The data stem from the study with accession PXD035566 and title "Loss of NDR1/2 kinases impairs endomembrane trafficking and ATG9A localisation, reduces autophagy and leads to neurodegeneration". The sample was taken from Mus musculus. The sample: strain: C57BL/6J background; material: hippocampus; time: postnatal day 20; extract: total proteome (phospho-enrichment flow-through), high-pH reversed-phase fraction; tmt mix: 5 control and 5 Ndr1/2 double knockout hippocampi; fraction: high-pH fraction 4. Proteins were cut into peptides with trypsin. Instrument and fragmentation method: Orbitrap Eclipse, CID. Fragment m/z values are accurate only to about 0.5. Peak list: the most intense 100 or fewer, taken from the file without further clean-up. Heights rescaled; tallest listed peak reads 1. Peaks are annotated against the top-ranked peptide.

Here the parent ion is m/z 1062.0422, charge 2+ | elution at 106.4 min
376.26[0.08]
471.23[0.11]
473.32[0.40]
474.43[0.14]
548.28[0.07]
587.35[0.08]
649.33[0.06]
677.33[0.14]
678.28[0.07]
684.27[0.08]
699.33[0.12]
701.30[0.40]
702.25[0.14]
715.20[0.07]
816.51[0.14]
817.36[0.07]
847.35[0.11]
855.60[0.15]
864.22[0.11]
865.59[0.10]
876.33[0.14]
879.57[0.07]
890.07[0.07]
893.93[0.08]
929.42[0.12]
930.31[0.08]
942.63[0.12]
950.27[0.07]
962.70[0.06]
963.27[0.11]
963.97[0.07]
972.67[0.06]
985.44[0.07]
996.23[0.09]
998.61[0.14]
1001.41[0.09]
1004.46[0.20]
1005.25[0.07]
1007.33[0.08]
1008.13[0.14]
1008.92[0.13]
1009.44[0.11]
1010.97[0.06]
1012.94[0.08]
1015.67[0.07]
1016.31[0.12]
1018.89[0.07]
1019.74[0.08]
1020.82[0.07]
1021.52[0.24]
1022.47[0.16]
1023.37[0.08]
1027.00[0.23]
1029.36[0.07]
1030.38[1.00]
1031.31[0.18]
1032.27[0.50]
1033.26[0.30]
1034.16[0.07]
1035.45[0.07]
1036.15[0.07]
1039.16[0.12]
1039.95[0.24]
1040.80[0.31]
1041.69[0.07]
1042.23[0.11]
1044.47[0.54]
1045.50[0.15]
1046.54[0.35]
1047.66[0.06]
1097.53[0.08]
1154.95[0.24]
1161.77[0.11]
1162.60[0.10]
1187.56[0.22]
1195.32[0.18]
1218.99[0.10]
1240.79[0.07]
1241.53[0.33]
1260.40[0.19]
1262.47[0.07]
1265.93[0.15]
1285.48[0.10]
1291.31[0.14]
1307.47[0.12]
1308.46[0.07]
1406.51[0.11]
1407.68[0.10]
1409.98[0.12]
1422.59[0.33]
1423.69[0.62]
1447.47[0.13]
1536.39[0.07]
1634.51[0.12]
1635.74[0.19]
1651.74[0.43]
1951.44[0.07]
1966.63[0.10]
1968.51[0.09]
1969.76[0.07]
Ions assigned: 376.26 = y1, 473.32 = y2, 474.43 = y2 13C, 548.28 = b3, 587.35 = y3, 649.33 = a4, 677.33 = b4, 678.28 = b4 13C, 684.27 = y4-NH3, 701.30 = y4, 702.25 = y4 13C, 816.51 = y5, 817.36 = y5 13C, 847.35 = b6, 929.42 = y6, 930.31 = y6 13C, 1307.47 = b9, 1308.46 = b9 13C, 1422.59 = b10
Top candidate: (+229.16)-GFNEGLW(+31.99)EIDNNPK(+229.16)
Probability: 0.35
Observed mass: 2122.070 Da